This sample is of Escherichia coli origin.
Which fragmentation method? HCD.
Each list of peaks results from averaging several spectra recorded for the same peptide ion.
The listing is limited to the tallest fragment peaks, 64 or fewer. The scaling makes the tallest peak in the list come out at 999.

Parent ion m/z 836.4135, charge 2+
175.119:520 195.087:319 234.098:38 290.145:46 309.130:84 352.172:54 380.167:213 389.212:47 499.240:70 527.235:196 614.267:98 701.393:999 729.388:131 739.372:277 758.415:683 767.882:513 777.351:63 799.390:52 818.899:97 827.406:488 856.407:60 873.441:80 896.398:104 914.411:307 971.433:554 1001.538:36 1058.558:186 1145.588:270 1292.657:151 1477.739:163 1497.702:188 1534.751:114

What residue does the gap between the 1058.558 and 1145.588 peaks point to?
Difference 87.030, in line with serine (S) (residue mass 87.032).

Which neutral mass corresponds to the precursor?
By the relation M = (m/z − 1.00728) × 2, M is 1670.812 Da.

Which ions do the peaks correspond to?
175.119 -> y1; 290.145 -> y2; 389.212 -> y3; 758.415 -> y6; 873.441 -> y7; 1001.538 -> y8; 1058.558 -> y9; 1145.588 -> y10; 1292.657 -> y11; 1477.739 -> y14; 739.372 -> y14 2+; 1534.751 -> y15; 767.882 -> y15 2+; 195.087 -> b2; 309.130 -> b4; 380.167 -> b5; 527.235 -> b6; 614.267 -> b7; 799.390 -> b9; 914.411 -> b10; 1497.702 -> b15; 856.407 -> y7-NH3; 234.098 -> b3-H2O; 896.398 -> b10-H2O; 352.172 -> a5; 499.240 -> a6; 827.406 -> parent-H2O 2+

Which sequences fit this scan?
HGGGAFSGKDPSK(cam)VDR (good) or HGGGAFSGKD(cam)PSKVDR (speculative)

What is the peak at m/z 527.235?
At m/z 527.235 the ion is b6, which denotes the first 6 residues (HGGGAF), charge 1+.